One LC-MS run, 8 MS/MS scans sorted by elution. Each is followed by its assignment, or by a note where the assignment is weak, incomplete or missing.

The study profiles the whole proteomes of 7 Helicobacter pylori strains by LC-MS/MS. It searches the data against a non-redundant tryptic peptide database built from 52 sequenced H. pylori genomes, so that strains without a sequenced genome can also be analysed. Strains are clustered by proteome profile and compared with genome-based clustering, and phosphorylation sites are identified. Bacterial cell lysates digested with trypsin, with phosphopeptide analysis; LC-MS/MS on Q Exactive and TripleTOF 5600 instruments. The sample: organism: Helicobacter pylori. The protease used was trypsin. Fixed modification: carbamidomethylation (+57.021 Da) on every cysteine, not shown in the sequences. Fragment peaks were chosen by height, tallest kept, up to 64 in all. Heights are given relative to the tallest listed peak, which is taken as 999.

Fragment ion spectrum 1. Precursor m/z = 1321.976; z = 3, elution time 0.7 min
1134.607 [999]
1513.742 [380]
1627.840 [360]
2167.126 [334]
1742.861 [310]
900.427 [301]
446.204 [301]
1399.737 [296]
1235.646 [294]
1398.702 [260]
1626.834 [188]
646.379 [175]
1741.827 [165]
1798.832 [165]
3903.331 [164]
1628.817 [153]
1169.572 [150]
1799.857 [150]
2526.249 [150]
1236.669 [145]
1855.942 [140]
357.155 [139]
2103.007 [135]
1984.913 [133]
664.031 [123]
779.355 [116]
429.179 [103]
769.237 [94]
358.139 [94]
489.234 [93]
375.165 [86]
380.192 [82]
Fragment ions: 646.379 -> y6, 1134.607 -> y10, 1235.646 -> y11, 1398.702 -> y12, 1513.742 -> y13, 1626.834 -> y14, 1741.827 -> y15, 375.165 -> b3, 446.204 -> b4, 1798.832 -> b15, 1169.572 -> b20²⁺, 357.155 -> b3-H2O, 358.139 -> b3-NH3, 429.179 -> b4-NH3, 380.192 -> internal HIE, 489.234 -> internal PLYD, 1627.840 -> y14 isotope
Peptide: NPYAFFQNHTQAHIEPTILDLDYTPLYDLESGIK
Reliability: 90%
Other possibilities: none
Calculated mass: 3962.9367 Da; Explained intensity: 60%; Taxon: Helicobacter pylori; Order taken from the database: N1-Y3, F5-E15, P16-L19, P25-D28, L29-K34

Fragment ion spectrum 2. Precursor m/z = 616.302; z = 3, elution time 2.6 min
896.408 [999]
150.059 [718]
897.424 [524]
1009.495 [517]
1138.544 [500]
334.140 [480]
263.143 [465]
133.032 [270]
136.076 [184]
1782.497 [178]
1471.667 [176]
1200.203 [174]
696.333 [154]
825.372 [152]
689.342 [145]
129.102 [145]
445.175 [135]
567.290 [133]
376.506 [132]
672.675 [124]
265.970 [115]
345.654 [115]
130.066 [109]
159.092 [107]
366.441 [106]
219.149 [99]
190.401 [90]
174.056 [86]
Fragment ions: 150.059 -> y1, 263.143 -> y2, 567.290 -> b5, 696.333 -> b6, 825.372 -> b7, 896.408 -> b8, 1009.495 -> b9, 1138.544 -> b10, 1471.667 -> b13, 334.140 -> internal FAD
Peptide: TTHNIEEAIEFADILM
Reliability: 99%
Other possibilities: none
Calculated mass: 1845.8819 Da; Explained intensity: 60%; Taxon: Helicobacter pylori; Order taken from the database: T1-I5, F11-D13

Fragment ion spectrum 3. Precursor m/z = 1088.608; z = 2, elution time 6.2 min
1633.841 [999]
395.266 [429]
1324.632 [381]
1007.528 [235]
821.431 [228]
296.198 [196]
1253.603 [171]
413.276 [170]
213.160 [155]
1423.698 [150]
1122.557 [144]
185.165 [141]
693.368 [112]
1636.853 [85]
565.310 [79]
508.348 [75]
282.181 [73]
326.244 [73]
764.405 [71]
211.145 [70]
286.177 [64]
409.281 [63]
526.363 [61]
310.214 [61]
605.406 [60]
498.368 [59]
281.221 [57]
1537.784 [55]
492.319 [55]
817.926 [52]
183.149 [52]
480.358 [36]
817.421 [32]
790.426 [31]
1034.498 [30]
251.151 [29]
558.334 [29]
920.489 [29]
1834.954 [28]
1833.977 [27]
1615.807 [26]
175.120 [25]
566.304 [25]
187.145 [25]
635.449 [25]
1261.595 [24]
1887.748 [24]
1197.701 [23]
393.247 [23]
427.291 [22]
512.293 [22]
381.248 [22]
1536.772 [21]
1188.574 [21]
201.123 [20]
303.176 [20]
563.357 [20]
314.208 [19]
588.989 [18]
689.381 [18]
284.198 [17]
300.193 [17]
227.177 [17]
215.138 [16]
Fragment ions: 175.120 -> y1, 565.310 -> y5, 693.368 -> y7, 764.405 -> y8, 821.431 -> y9, 920.489 -> y10, 1007.528 -> y11, 1122.557 -> y12, 1253.603 -> y13, 1324.632 -> y14, 1423.698 -> y15, 1536.772 -> y16, 213.160 -> b2, 326.244 -> b3, 413.276 -> b4, 526.363 -> b5, 395.266 -> b4-H2O, 508.348 -> b5-H2O, 185.165 -> a2, 498.368 -> a5, 201.123 -> internal LS, 282.181 -> internal VLS-H2O, 284.198 -> internal LVA, 296.198 -> internal LSL-H2O, 300.193 -> internal VLS, 314.208 -> internal LSL, 1537.784 -> y16 isotope
Peptide: LVLSLP(ox)LVAMDSVGAGAGSFVR picked at isotope +1
Reliability: 90%
Other possibilities: none
Calculated mass: 2174.1769 Da; Explained intensity: 59%; Order taken from the database: L1-V2, G16-A17, G18-V21

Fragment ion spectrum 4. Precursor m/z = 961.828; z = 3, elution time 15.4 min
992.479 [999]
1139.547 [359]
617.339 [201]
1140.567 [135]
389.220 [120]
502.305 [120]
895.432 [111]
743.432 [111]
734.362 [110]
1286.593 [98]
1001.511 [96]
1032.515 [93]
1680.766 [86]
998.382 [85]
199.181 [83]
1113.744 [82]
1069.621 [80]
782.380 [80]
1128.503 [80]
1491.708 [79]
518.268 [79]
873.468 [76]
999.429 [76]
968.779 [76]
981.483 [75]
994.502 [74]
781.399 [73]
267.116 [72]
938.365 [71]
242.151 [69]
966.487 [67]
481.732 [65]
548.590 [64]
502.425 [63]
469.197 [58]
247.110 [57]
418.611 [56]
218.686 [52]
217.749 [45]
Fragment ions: 518.268 -> y4, 617.339 -> y5, 895.432 -> y7, 992.479 -> y8, 1139.547 -> y9, 389.220 -> b4, 502.305 -> b5, 242.151 -> internal IQ
Peptide: FALGLIGGIQLAGNTWMFPYDVNQTR picked at isotope +1
Reliability: 85%
Other possibilities: none
Calculated mass: 2881.4585 Da; Explained intensity: 46%; Taxon: Helicobacter pylori; Order taken from the database: F1-G4, I6-M17, Y20-D21, N23-R26

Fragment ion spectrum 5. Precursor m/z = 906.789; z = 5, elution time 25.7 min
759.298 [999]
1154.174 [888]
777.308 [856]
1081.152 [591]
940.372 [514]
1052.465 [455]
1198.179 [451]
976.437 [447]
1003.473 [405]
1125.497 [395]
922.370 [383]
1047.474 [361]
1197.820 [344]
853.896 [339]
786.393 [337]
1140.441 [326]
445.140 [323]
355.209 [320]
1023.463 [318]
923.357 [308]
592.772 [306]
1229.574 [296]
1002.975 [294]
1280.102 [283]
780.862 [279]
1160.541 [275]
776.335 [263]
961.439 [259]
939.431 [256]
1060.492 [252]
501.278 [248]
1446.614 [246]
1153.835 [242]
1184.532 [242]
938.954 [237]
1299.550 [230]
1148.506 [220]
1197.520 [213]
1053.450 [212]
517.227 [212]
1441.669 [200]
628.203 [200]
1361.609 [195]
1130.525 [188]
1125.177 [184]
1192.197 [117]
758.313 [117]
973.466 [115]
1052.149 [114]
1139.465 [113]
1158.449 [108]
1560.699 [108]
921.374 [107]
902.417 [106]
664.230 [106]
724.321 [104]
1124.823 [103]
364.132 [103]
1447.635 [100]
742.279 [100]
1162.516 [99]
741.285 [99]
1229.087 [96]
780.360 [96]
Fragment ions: 355.209 -> y3, 976.437 -> y8, 1047.474 -> y9, 1184.532 -> y10, 592.772 -> y10²⁺, 1299.550 -> y11, 1446.614 -> y12, 780.360 -> y13²⁺, 853.896 -> y14²⁺, 938.954 -> y16²⁺, 1002.975 -> y18²⁺, 1060.492 -> y19²⁺, 1160.541 -> y21²⁺, 1229.087 -> y22²⁺, 1052.149 -> y27³⁺, 1081.152 -> y28³⁺, 1124.823 -> y29³⁺, 1153.835 -> y30³⁺, 1197.520 -> y31³⁺, 664.230 -> b6, 777.308 -> b7, 940.372 -> b8, 1158.449 -> b10, 445.140 -> b4-H2O, 759.298 -> b7-H2O, 922.370 -> b8-H2O, 923.357 -> b8-NH3, 1140.441 -> b10-H2O, 1003.473 -> y18²⁺ isotope, 1154.174 -> y30³⁺ isotope
Peptide: EMN(deam)SSNLYMSMSSWCYTHSLDGAGLFLFDHAAEEYEHAK
Reliability: 50%
Other possibilities: EMNSSN(deam)LYMSMSSWCYTHSLDGAGLFLFDHAAEEYEHAK (40%)
The doubt is over which residue is modified.
Taxon: Helicobacter pylori

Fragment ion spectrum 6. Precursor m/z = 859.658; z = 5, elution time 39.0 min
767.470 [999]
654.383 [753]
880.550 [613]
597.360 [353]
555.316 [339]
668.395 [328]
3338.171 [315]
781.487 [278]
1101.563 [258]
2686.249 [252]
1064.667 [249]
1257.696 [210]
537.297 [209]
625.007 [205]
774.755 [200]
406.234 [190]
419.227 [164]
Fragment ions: 1257.696 -> y11, 555.316 -> b6, 654.383 -> b7, 767.470 -> b8, 880.550 -> b9, 1064.667 -> b11, 537.297 -> b6-H2O, 419.227 -> internal LAYA
Peptide: VAIGDVVIILAYASMNEDEINAHKPCIVLVDGKNEILEK picked at isotope +1
Reliability: 55%
Other possibilities: none

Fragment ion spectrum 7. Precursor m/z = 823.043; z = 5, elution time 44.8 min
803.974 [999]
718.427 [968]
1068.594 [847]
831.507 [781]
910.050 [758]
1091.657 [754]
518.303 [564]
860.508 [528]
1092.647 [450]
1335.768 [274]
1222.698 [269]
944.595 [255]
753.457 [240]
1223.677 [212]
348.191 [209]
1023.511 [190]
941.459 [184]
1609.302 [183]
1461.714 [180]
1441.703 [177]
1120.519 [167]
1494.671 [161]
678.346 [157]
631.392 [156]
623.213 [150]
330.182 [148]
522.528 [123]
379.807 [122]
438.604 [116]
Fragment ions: 518.303 -> y5, 631.392 -> y6, 718.427 -> y7, 831.507 -> y8, 944.595 -> y9, 1091.657 -> y10, 1222.698 -> y11, 1335.768 -> y12, 753.457 -> y14²⁺, 803.974 -> y15²⁺, 860.508 -> y16²⁺, 910.050 -> y17²⁺, 348.191 -> b3, 1023.511 -> b18²⁺, 330.182 -> b3-H2O, 941.459 -> b17-NH3²⁺
Peptide: VFTIANFFSSNHDFITGFFVVLTAVLMFLISLGASRK picked at isotope +1
Reliability: 45%
Other possibilities: VFTIAN(deam)FFSSNHDFITGFFVVLTAVLMFLISLGASRK (20%); VFTIANFFSSN(deam)HDFITGFFVVLTAVLMFLISLGASRK (20%)
The extra dalton could be deamidation or an isotope peak.
Taxon: Helicobacter pylori

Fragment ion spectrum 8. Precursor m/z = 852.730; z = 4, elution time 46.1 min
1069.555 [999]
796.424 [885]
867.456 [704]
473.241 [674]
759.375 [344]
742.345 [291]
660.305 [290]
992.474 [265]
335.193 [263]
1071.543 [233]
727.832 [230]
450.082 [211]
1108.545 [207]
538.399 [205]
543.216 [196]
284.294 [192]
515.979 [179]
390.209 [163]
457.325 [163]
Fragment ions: 335.193 -> y3, 796.424 -> y7, 867.456 -> y8, 1069.555 -> y10, 660.305 -> b6, 759.375 -> b7, 742.345 -> b7-NH3, 473.241 -> internal PFID
Peptide: VESMNVVPFIDIMLVLLVIVLTTASFVQTSK picked at isotope +1
Reliability: 60%
Other possibilities: none